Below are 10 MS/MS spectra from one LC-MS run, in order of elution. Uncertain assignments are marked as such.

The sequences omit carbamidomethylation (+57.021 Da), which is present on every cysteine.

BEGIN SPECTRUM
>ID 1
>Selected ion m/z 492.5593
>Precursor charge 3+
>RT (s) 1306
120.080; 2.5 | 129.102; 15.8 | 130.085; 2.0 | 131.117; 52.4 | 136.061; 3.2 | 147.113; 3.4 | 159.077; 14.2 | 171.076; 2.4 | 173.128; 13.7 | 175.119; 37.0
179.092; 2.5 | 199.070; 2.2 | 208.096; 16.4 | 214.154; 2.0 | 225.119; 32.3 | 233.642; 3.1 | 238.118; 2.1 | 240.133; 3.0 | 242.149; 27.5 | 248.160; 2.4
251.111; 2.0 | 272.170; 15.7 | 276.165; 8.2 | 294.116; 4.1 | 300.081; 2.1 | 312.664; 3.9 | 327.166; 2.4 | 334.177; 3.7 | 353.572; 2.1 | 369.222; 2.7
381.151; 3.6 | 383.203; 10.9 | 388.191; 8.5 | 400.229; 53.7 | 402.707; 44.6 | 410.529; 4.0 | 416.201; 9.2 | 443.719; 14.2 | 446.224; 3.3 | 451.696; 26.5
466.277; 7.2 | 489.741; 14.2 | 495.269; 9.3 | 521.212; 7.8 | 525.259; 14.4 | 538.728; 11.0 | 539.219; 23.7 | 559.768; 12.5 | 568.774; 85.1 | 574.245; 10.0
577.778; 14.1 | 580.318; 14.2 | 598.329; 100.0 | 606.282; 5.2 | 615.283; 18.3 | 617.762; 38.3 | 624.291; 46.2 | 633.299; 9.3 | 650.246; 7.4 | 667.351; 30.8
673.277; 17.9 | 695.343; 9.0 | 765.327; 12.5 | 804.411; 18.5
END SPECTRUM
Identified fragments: no ion series assigned
Peptide call: unidentified

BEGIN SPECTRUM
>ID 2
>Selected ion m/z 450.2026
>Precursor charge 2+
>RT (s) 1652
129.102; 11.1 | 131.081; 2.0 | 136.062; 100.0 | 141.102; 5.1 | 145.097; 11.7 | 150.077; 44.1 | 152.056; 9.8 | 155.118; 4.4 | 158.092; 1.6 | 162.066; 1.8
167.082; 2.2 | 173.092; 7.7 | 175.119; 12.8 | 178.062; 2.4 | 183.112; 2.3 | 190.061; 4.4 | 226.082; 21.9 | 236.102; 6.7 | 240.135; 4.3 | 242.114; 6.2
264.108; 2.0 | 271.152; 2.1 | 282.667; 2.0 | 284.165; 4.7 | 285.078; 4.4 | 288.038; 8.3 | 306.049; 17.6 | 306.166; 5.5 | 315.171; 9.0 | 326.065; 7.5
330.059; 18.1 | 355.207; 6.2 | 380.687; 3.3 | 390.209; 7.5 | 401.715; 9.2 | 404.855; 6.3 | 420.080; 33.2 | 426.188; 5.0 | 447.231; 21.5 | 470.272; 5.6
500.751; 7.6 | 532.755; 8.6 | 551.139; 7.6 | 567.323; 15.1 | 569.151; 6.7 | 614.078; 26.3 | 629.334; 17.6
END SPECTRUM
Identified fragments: 447.23: y5; 629.33: y7-H3PO4; 175.12: y1; 145.10: a2; 315.17: y7-H3PO4^2+; 173.09: b2; 390.21: y4; 242.11: b3-H3PO4; 271.15: y3-H2O; 158.09: y1-NH3
Peptide call: TAS[+79.9663]LGTGGR
Estimated confidence: 99%
Mods: phosphorylation on S3; Elemental formula: C32H59N12O16P

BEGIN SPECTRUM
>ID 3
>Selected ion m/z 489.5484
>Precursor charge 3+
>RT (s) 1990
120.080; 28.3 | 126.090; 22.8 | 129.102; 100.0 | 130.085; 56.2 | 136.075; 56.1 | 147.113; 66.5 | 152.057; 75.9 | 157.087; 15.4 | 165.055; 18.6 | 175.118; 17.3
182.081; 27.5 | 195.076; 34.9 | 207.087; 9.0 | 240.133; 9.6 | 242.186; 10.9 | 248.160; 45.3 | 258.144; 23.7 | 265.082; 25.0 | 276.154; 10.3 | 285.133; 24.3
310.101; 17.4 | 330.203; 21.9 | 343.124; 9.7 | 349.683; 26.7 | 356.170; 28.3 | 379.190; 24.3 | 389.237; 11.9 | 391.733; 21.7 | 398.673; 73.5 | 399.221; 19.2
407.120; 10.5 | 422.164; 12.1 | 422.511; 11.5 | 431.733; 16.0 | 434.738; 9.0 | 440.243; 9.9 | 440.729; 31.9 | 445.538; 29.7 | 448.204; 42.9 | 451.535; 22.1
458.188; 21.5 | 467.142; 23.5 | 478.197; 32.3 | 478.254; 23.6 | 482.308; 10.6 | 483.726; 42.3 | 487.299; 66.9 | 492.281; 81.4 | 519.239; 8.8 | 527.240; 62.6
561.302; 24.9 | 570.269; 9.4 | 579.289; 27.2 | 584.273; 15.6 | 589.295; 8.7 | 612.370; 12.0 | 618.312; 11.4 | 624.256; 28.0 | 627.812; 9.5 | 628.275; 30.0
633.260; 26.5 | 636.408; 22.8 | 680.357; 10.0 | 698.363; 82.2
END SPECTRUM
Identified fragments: 129.10: y1-H2O; 698.36: y6-H3PO4; 492.28: y4; 398.67: y6^2+; 147.11: y1; 527.24: y9^2+; 130.09: y1-NH3; 248.16: y2; 448.20: y7^2+; 483.73: y8^2+; 195.08: b2-NH3; 628.28: y11^2+; 120.08: Imm-F; 349.68: y6-H3PO4^2+; 561.30: y5-H3PO4; 258.14: int. SAV; 478.25: y9-H3PO4^2+; 451.54: y12^3+; 458.19: int. PSDSA; 399.22: y7-H3PO4^2+; 240.13: int. SAV-H2O; 627.81: y12-H3PO4^2+; 434.74: y8-H3PO4^2+
Peptide call: NPSDSAVHS[+79.9663]PFTK
Estimated confidence: 99%
Mods: phosphorylation on S9; Elemental formula: C60H92N17O24P

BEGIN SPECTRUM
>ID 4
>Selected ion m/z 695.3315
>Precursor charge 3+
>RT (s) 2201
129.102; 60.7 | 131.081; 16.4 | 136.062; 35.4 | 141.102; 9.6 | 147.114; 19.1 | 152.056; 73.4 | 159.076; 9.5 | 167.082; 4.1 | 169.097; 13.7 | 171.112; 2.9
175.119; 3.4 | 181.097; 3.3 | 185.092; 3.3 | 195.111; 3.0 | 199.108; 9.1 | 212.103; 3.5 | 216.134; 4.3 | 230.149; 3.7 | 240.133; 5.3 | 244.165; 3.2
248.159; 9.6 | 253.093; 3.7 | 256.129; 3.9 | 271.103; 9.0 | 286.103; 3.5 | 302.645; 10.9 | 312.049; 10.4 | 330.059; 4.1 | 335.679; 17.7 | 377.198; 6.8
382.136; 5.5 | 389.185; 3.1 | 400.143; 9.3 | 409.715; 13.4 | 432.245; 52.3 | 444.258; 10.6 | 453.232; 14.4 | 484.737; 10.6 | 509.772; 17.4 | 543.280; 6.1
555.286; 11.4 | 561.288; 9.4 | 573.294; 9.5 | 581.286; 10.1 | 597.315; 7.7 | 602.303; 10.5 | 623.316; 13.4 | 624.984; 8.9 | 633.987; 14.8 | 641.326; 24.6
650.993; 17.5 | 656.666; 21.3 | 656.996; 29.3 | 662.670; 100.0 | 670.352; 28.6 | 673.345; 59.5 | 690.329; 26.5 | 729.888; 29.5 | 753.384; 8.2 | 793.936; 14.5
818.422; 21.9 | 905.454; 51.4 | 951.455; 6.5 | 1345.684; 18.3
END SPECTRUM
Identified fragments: 662.67: precursor-H3PO4^3+; 129.10: y1-H2O; 673.35: y12^2+; 432.25: y4; 905.45: y8; 729.89: y13^2+; 690.33: y6; 641.33: b6-H3PO4; 818.42: y7; 147.11: y1; 1345.68: y12; 509.77: y9^2+; 793.94: y14^2+; 453.23: y8^2+; 409.72: y7^2+; 484.74: b9-H3PO4^2+; 248.16: y2; 561.29: y5; 400.14: b4-H3PO4; 199.11: int. PT; 271.10: b3-H3PO4; 543.28: y5-H2O; 216.13: int. SK; 167.08: int. PS-H2O; 230.15: y2-H2O; 181.10: int. PT-H2O; 185.09: int. PS; 171.11: int. PT-CO
Peptide call: NS[+79.9663]SEKLPTELSKEEPSTK
Estimated confidence: 75%
Other candidates: NSS[+79.9663]EKLPTELSKEEPSTK (prob. 20%)

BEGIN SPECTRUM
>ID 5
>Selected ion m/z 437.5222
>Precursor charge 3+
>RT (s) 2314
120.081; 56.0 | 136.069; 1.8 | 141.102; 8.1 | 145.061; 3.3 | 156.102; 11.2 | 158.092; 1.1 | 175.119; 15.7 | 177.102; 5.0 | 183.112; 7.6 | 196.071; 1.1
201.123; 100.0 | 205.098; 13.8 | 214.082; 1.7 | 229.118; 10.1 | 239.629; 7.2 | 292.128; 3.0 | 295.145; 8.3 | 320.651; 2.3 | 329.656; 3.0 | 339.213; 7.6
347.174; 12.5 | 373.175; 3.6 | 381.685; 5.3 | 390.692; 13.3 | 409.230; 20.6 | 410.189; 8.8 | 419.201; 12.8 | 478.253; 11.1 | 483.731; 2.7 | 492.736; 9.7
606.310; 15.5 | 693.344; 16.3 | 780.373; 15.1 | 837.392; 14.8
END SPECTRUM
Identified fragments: no ion series assigned
Peptide call: no reliable match

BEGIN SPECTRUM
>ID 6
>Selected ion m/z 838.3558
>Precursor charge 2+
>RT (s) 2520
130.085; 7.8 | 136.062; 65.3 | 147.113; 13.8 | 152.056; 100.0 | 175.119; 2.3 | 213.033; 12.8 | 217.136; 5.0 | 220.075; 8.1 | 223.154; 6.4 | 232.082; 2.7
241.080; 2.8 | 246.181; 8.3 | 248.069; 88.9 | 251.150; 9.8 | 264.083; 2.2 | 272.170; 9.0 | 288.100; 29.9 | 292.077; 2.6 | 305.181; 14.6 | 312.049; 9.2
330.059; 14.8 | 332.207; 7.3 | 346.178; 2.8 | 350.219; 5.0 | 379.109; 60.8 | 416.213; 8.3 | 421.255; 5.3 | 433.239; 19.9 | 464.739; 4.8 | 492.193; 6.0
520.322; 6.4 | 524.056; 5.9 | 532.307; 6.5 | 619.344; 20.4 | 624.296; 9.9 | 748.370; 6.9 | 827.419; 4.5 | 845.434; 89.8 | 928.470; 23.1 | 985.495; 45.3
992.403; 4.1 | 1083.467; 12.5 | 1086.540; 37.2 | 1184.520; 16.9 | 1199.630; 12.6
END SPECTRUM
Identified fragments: 845.43: y8; 248.07: b2; 379.11: b3; 985.50: y10-H3PO4; 1086.54: y11-H3PO4; 928.47: y9-H3PO4; 619.34: y6; 433.24: y4; 1184.52: y11; 305.18: y3; 147.11: y1; 1199.63: y12-H3PO4; 1083.47: y10; 416.21: y4-NH3; 220.08: a2; 130.09: y1-NH3; 532.31: y5; 492.19: b4; 464.74: y9-H3PO4^2+; 827.42: y8-H2O; 346.18: int. MLT; 292.08: int. CM; 264.08: int. CM-CO
Peptide call: SCMLTGT[+79.9663]PESVQSAK
Estimated confidence: 99%
Mods: phosphorylation on T7; Elemental formula: C64H111N18O28PS2

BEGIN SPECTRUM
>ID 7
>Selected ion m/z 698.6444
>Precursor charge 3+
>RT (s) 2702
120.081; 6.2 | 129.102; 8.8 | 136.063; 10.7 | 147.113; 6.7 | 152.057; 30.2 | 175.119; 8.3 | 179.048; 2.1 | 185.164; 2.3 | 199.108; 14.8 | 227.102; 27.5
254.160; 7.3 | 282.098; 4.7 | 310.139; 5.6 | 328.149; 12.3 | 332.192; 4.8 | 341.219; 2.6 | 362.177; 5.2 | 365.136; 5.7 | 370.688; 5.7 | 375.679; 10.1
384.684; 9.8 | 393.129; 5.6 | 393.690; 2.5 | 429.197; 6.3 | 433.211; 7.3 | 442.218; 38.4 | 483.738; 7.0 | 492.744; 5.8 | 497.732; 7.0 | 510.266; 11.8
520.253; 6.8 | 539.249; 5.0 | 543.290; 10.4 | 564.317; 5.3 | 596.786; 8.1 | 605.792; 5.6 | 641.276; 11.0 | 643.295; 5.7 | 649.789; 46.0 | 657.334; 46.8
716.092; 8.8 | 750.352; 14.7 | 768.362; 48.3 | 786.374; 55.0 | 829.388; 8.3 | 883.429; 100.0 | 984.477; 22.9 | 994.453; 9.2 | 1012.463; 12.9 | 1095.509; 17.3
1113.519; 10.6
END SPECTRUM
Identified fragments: 883.43: y7; 786.37: y6; 768.36: y6-H2O; 657.33: y5; 442.22: y7^2+; 227.10: int. PE; 984.48: y8; 1095.51: y9-H2O; 199.11: int. PT; 1012.46: b10-H3PO4; 328.15: int. PET; 510.27: y4; 1113.52: y9; 543.29: b5; 384.68: y6-H2O^2+; 175.12: y1; 596.79: y10-H2O^2+; 433.21: y7-H2O^2+; 254.16: b2; 483.74: y8-H2O^2+; 120.08: Imm-F; 492.74: y8^2+; 605.79: y10^2+; 310.14: int. PET-H2O; 393.69: y6^2+
Peptide call: RPTSTSSS[+79.9663]PETPEFSTFR
Estimated confidence: 60%
Other candidates: RPTSTSS[+79.9663]SPETPEFSTFR (prob. 20%); RPTSTS[+79.9663]SSPETPEFSTFR (prob. 15%)

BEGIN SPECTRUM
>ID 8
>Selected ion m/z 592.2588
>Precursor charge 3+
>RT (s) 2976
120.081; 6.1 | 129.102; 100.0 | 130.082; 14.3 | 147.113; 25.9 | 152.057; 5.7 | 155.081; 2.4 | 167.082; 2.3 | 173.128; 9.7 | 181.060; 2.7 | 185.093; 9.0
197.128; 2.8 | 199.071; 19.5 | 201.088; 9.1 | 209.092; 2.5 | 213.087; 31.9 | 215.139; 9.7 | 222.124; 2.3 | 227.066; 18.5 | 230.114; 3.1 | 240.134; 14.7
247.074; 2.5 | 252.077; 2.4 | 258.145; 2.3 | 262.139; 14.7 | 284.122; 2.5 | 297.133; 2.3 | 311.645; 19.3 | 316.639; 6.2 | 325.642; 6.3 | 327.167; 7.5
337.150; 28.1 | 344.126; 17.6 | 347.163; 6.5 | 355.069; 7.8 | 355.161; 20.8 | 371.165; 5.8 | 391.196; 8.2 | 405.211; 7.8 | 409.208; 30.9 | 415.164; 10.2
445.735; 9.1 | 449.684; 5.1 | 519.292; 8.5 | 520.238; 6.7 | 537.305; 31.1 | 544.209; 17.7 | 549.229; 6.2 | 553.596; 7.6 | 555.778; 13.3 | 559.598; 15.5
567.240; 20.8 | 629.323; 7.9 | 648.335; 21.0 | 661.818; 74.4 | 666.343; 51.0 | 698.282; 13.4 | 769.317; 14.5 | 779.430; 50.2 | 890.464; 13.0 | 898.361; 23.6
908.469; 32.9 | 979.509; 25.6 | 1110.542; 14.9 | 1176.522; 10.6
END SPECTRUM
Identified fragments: 129.10: y1-H2O; 661.82: y11^2+; 666.34: y5; 779.43: y6; 908.47: y7; 213.09: int. PD; 537.31: y4; 409.21: y3; 147.11: y1; 979.51: y8; 898.36: b8-H3PO4; 648.34: y5-H2O; 567.24: b5-H3PO4; 355.16: b3-H3PO4; 227.07: b2-H3PO4; 544.21: int. PDMAE; 344.13: int. PDM; 559.60: precursor-H3PO4^3+; 1110.54: y9; 262.14: y2; 240.13: int. EK-H2O; 769.32: b7-H3PO4; 698.28: b6-H3PO4; 555.78: y9^2+; 890.46: y7-H2O; 415.16: int. PDMA; 445.74: y7-H2O^2+; 201.09: int. AE; 185.09: int. PD-CO; 519.29: y4-H2O; 391.20: y3-H2O; 405.21: int. EKF; 520.24: int. EKFD; 120.08: Imm-F; 449.68: b8-H3PO4^2+; 247.07: int. DM; 284.12: b5-H3PO4^2+; 258.15: int. EK
Peptide call: [+42.0106]-S[+79.9663]DKPDMAEIEKFDK
Estimated confidence: 99%
Mods: acetylation on the N-terminus and phosphorylation on S1; Elemental formula: C73H116N17O30PS

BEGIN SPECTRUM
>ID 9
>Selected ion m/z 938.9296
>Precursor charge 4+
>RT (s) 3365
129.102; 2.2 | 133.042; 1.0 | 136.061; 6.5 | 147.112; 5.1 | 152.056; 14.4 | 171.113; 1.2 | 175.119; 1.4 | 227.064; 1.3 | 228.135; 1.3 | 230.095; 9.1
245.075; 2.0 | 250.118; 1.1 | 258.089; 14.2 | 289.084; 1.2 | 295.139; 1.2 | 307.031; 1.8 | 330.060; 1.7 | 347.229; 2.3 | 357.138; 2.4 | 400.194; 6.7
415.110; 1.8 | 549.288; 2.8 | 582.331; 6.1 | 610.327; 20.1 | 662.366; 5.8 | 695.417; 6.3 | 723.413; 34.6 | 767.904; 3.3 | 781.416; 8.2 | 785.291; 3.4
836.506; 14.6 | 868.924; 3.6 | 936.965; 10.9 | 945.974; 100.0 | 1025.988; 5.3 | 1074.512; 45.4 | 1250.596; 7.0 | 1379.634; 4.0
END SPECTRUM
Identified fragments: 945.97: y18^2+; 1074.51: y20^2+; 723.41: b6; 610.33: b5; 836.51: b7; 258.09: int. PC; 936.97: y18-H2O^2+; 230.10: int. PC-CO; 1250.60: b11-H3PO4; 400.19: b3; 695.42: a6; 582.33: a5; 662.37: y6; 1025.99: y19^2+; 147.11: y1; 1379.63: b12-H3PO4; 868.92: y16^2+; 767.90: y14^2+; 549.29: y5; 357.14: int. PGSD; 347.23: y3; 129.10: y1-H2O; 245.08: int. DE; 227.06: int. DE-H2O; 133.04: Imm-C(cam)
Peptide call: RNEPIIIS[+79.9663]DDDEQPCPGSDTSSAHYIILSDSLK
Estimated confidence: 90%
Mods: phosphorylation on S8; Elemental formula: C155H247N42O62PS

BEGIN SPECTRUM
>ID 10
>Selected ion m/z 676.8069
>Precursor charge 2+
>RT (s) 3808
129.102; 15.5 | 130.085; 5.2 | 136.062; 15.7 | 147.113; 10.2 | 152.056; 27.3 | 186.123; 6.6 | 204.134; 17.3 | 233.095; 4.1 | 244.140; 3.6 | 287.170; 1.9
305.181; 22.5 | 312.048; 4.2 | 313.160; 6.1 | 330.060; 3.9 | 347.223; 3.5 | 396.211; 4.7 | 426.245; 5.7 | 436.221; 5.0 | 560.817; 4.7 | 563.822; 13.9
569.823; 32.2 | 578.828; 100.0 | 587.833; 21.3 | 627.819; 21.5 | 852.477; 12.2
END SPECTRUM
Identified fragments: 305.18: y3; 627.82: precursor-H3PO4^2+; 204.13: y2; 129.10: y1-H2O; 147.11: y1; 186.12: y2-H2O; 313.16: b3-H3PO4; 426.25: b4-H3PO4; 130.09: y1-NH3; 436.22: y4; 244.14: b2; 287.17: y3-H2O
Peptide call: RSS[+79.9663]LLS[+79.9663]LMTGK
Estimated confidence: 75%
Other candidates: RS[+79.9663]SLLS[+79.9663]LMTGK (prob. 25%)

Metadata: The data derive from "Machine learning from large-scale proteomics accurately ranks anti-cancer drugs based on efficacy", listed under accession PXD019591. Biological source: Homo sapiens. Conditions of this sample: material: cancer cell line. The peptides result from digestion with trypsin. Recorded on Q Exactive Plus.